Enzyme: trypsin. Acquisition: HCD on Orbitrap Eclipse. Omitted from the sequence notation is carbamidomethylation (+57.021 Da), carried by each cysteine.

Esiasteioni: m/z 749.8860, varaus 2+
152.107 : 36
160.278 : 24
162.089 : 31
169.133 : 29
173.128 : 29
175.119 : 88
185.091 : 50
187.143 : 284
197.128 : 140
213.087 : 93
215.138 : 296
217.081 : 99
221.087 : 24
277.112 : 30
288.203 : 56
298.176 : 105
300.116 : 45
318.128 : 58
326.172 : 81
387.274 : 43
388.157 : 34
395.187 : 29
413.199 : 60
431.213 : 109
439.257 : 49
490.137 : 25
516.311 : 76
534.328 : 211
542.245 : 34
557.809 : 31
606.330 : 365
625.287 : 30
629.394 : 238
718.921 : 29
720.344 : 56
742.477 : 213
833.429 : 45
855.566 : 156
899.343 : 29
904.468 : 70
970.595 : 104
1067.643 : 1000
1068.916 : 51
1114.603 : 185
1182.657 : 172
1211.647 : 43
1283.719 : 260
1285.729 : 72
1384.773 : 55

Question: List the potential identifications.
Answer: TDAPPLALWDIMR (firm)

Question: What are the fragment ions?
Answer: 175.119 [y1], 217.081 [b2], 557.809 [y9++], 606.330 [y10++], 720.344 [y5], 833.429 [y6], 904.468 [y7], 1114.603 [y9], 1211.647 [y10]
Looks chimeric with: LTTDPDLILEVLR [z=2] - 215.138 [b2], 288.203 [y2], 431.213 [b4], 516.311 [y4], 629.394 [y5], 742.477 [y6], 855.566 [y7], 970.595 [y8], 1067.643 [y9], 1283.719 [y11]